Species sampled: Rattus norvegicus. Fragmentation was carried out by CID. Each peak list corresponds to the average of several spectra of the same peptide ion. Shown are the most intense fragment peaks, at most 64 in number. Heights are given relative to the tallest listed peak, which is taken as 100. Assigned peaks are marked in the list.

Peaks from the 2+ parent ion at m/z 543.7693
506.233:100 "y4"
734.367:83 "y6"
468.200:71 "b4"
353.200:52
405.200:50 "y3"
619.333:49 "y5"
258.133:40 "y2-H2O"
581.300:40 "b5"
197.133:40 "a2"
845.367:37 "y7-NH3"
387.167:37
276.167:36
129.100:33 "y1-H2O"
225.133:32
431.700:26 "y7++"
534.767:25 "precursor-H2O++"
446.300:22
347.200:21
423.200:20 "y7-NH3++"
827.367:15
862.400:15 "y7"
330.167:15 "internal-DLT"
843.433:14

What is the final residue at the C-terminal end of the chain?
K (lysine).

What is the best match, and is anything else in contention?
Q(pyro)LQDLTEEK
Confidence: confident
Not ruled out: -